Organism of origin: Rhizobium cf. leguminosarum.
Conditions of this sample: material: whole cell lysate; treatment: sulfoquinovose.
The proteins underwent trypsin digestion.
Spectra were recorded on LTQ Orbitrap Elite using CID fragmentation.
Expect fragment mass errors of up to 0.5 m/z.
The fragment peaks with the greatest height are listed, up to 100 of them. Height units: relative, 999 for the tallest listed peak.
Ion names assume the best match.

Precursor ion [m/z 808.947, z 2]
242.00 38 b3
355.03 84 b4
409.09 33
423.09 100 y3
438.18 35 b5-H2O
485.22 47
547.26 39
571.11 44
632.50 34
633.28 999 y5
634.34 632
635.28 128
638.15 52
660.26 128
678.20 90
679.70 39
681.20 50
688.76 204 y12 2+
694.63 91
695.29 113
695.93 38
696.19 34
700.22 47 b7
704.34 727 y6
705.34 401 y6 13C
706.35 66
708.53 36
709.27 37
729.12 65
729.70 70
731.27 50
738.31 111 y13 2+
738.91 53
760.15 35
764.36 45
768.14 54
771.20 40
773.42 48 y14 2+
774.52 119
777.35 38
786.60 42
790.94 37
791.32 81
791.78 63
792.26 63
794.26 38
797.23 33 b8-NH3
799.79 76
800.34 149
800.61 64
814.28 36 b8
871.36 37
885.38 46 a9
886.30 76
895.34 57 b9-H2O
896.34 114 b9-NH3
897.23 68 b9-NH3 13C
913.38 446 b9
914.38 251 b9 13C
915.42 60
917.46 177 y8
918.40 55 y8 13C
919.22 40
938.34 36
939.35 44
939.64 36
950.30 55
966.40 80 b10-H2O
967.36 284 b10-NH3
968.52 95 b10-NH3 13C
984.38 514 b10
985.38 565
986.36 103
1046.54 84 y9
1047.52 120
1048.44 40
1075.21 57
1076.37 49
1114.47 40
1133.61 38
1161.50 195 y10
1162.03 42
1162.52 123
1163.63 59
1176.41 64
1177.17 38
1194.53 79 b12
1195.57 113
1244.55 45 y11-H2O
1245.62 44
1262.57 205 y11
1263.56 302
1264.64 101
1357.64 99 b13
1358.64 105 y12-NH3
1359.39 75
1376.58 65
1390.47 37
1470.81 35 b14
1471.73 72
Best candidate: AAVITDENVAPLYLK [very high]
Modifications: none
Elemental formula: C74H121N17O23
Matched intensity: 52%
Bond coverage: 13 of 14
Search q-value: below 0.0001